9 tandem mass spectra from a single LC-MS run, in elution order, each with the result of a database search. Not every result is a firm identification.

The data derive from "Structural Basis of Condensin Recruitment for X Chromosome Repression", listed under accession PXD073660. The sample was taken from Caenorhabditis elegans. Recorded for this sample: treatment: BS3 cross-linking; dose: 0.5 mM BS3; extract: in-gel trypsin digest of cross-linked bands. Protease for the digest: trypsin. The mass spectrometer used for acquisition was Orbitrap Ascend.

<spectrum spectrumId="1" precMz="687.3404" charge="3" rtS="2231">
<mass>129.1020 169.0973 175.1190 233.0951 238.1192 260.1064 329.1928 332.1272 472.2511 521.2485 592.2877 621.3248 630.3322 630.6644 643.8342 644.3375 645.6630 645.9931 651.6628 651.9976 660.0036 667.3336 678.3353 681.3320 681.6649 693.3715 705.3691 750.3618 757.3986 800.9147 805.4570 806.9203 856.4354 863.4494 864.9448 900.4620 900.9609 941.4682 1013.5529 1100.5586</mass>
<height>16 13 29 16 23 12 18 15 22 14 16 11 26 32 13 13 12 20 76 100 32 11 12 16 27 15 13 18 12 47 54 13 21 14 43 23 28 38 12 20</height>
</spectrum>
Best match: MT[+27.9949]AQSQVSWAHPEYIKR
Estimated confidence: 45%
Close rivals: [+27.9949]-MTAQSQVSWAHPEYIKR (40%); another sequence or form (15%)
Peak identities (first sequence):
y6: 805.4570
y13++: 800.9147
y14++: 864.9448
y1: 175.1190
y15++ isotope: 900.9609
precursor-NH3+++: 681.6649
y15++: 900.4620
y14-NH3++: 856.4354
a2: 233.0951
precursor-H2O+++: 681.3320
y11++: 693.3715
b3: 332.1272
y10++ isotope: 644.3375
y10++: 643.8342
y8: 1013.5529
y12++: 757.3986

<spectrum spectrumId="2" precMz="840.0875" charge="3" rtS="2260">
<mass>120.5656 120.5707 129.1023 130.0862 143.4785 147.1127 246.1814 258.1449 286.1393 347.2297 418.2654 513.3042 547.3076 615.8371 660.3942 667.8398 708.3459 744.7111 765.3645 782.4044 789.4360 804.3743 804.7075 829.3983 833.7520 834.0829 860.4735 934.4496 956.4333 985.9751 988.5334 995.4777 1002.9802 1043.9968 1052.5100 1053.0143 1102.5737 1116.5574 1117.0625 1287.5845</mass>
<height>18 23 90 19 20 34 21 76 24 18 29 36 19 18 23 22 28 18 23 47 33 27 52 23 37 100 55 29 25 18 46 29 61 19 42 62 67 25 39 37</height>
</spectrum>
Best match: DLK[+58.0055]VHSEEYEKNQAEIEATVK
Estimated confidence: 35%
Close rivals: another sequence or form (65%)
Peak identities:
precursor-H2O+++: 834.0829
y1-H2O: 129.1023
internal-EK: 258.1449
y10: 1102.5737
y18++ isotope: 1053.0143
y17++: 1002.9802
y8: 860.4735
y9: 988.5334
y18++: 1052.5100
y1: 147.1127
y7: 789.4360
y16++: 934.4496
y4: 418.2654
y6: 660.3942
y2: 246.1814
y5: 547.3076
y18-NH3++: 1043.9968
y1-NH3: 130.0862
y3: 347.2297
y11++: 615.8371

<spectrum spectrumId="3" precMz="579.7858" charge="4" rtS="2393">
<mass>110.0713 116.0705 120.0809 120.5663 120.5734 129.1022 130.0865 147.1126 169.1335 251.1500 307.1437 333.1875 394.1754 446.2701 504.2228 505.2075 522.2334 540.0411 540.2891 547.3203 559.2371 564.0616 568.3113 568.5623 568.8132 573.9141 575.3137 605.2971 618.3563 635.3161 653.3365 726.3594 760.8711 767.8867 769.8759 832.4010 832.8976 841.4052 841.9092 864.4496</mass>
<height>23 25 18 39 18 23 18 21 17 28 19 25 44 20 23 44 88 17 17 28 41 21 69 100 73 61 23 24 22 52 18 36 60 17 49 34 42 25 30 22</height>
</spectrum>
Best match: GTIANDKGEHVSIESE[+14.0157]IQSC[+57.0215]K
Estimated confidence: 40%
Close rivals: another sequence or form (60%)
Peak identities:
y4: 522.2334
b15-H2O++: 760.8711
y5: 635.3161
b15++: 769.8759
y4-NH3: 505.2075
y3: 394.1754
b16-NH3++: 832.8976
b14++: 726.3594
b16-H2O++: 832.4010
b16++ isotope: 841.9092
b16++: 841.4052
b12++: 605.2971
y4-H2O: 504.2228
y1-H2O: 129.1022
imm H: 110.0713
y1: 147.1126
y2: 307.1437
y1-NH3: 130.0865

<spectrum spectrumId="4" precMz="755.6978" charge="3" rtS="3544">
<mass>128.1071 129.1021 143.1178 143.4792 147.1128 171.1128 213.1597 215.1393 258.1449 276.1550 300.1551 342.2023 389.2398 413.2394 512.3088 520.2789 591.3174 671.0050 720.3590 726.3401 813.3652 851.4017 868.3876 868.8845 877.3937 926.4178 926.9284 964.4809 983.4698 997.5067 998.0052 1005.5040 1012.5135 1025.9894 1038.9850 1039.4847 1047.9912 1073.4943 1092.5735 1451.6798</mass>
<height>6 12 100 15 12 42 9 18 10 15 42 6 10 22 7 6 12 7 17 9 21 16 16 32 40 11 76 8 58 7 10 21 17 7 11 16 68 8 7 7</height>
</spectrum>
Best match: unknown

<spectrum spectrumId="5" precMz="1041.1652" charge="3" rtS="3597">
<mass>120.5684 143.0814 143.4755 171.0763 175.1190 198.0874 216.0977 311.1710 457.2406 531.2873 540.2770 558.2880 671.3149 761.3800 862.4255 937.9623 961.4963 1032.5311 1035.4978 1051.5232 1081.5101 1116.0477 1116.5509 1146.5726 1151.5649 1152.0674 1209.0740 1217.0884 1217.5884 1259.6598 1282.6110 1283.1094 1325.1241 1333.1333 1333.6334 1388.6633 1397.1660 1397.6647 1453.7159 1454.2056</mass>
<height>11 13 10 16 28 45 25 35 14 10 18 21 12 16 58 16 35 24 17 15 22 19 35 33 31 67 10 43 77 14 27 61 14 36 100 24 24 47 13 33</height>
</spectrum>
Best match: [+57.0215]-GTLQTMMAENIRDNTELNAVTTELQDR
Estimated confidence: 75%
Close rivals: another sequence or form (25%)
Peak identities:
y23++ isotope: 1333.6334
y21++ isotope: 1217.5884
y20++ isotope: 1152.0674
y22++ isotope: 1283.1094
y7: 862.4255
y24++ isotope: 1397.6647
b2-H2O: 198.0874
y21++: 1217.0884
y23++: 1333.1333
b3-H2O: 311.1710
y8: 961.4963
y19++ isotope: 1116.5509
y25++ isotope: 1454.2056
y10: 1146.5726
y20++: 1151.5649
y1: 175.1190
y22++: 1282.6110
b2: 216.0977
y24++: 1397.1660
y9: 1032.5311
b5: 558.2880
y19++: 1116.0477
b5-H2O: 540.2770
precursor-NH3+++: 1035.4978
y6: 761.3800
y16++: 937.9623
y18++: 1051.5232
b4: 457.2406
y11: 1259.6598
y25++: 1453.7159
b6-H2O: 671.3149
y4: 531.2873

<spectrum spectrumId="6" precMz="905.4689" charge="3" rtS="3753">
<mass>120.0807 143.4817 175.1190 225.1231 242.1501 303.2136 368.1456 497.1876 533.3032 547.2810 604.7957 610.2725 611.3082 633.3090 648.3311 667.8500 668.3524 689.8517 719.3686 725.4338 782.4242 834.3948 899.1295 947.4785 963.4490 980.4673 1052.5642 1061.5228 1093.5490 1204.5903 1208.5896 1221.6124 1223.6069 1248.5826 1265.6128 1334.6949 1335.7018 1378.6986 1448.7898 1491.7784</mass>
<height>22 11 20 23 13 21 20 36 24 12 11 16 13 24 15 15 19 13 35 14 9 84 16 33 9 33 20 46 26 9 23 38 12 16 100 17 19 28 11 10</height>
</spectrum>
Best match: [+26.0157]-EVDEINKQLQLLGFNIDADTEKR
Estimated confidence: 75%
Close rivals: another sequence or form (25%)
Peak identities:
y11: 1265.6128
y7: 834.3948
y9: 1061.5228
y6: 719.3686
y8: 947.4785
y12: 1378.6986
y4: 533.3032
y11++: 633.3090
y10: 1208.5896
imm F: 120.0807
y2: 303.2136
y1: 175.1190
y11-NH3: 1248.5826
y5: 648.3311
y12++: 689.8517
internal-QL: 242.1501
y10++: 604.7957
y13: 1491.7784
y20+++: 782.4242

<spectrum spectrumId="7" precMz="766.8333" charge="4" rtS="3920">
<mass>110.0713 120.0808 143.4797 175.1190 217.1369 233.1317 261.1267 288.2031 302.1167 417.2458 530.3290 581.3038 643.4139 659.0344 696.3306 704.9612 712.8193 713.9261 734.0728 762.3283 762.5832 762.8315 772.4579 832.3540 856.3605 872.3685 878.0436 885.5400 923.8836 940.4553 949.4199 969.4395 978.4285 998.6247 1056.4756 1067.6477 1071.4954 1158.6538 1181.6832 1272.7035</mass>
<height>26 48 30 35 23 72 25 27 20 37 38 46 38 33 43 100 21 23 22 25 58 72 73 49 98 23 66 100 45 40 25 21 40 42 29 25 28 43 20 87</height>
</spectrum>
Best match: not identified

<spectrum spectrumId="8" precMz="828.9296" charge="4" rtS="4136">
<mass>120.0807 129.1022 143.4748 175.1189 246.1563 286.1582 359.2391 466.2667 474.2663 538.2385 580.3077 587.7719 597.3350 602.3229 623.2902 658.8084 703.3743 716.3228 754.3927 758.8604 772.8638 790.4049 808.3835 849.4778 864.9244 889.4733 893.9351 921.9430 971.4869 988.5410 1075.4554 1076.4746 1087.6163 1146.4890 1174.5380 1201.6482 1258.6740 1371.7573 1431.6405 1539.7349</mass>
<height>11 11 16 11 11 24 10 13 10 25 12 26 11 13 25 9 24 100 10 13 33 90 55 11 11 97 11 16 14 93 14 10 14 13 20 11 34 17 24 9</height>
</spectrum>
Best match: [+26.0157]-MKPGC[+57.0215]EQFAVAADIALGGVLGNVVVSTQDIAR
Estimated confidence: 30%
Close rivals: another sequence or form (70%)
Peak identities:
b13++: 716.3228
y8: 889.4733
y9: 988.5410
y7: 790.4049
b15++: 808.3835
y12: 1258.6740
b14++: 772.8638
b10++: 587.7719
b11++: 623.2902
b9++: 538.2385
b2: 286.1582
y6: 703.3743
b13: 1431.6405
b10: 1174.5380
y13: 1371.7573
b18++: 921.9430
b19++: 971.4869
y10: 1087.6163
y5: 602.3229
imm F: 120.0807
y2: 246.1563
y11: 1201.6482
b16++: 864.9244
y17++: 849.4778
y1: 175.1189
y3: 359.2391
y4: 474.2663
b12++: 658.8084

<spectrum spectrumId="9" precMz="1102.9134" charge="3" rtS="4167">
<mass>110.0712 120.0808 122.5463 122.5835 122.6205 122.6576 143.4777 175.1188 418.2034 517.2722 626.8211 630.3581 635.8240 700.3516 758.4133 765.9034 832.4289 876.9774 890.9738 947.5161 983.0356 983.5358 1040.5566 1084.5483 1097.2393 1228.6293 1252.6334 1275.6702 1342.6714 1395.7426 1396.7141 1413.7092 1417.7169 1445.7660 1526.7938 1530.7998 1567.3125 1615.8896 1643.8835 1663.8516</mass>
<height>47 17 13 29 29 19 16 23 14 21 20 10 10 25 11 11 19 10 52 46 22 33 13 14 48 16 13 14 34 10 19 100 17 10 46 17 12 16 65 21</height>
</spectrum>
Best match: [+26.0157]-MGETVRPSSIVSFLLHIANENNLQIVQDR
Estimated confidence: 35%
Close rivals: another sequence or form (65%)
Peak identities:
y12: 1413.7092
b15: 1643.8835
b16++: 890.9738
precursor-NH3+++: 1097.2393
imm H: 110.0712
b17++: 947.5161
y13: 1526.7938
y11: 1342.6714
b18++ isotope: 983.5358
b6: 700.3516
y1: 175.1188
b18++: 983.0356
y4: 517.2722
y14: 1663.8516
b12-H2O++: 626.8211
y14++: 832.4289
imm F: 120.0808
b13: 1417.7169
b14: 1530.7998
a15: 1615.8896
y10: 1228.6293
y3: 418.2034
b10: 1084.5483
b12-H2O: 1252.6334
y6: 758.4133
b14++: 765.9034
y5: 630.3581
b12++: 635.8240
b25++: 1395.7426